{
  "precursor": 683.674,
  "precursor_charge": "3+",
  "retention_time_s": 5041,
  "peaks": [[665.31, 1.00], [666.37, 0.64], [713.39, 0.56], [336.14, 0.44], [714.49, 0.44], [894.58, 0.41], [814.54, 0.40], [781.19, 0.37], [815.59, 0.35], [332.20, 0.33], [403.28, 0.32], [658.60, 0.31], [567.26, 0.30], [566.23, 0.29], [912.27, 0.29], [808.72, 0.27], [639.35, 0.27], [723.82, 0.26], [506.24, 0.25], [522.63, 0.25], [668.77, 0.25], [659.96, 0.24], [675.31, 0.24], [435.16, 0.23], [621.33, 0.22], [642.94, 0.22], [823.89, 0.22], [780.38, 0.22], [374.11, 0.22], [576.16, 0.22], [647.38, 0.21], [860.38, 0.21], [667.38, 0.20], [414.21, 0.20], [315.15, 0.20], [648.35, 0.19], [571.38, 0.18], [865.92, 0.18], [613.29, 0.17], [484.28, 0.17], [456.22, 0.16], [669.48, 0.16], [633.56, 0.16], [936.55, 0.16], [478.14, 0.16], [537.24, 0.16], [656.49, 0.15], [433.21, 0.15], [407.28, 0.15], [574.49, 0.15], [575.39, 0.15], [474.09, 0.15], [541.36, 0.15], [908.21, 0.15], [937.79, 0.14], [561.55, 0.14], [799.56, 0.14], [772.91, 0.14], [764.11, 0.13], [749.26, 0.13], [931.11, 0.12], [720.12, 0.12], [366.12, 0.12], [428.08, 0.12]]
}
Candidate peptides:
* GMFVADTLTADLTFYANAK (prob. 99%)
Modifications: none
Matched intensity: 26%
Backbone bonds with an ion: 11 of 18
Precursor neutral mass: 2048.000 Da
Stretches of unproven order: G1-M2, T7-T9, A10-L12, N17-K19
Ion assignments: 315.15 is y3-17, 332.20 is y3, 336.14 is b3, 403.28 is y4, 435.16 is b4, 506.24 is b5, 566.23 is y5, 621.33 is b6, 668.77 is b13^2+, 713.39 is y6, 814.54 is y7, 823.89 is b15^2+, 931.11 is y17^2+, 936.55 is b9

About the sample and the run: The sample is from Cutibacterium granulosum DSM 20700. The sample was digested using trypsin. Instrument used: Orbitrap Fusion Lumos. Fragmentation used: CID. Fragments were measured at unit resolution, so match them within 0.5 m/z.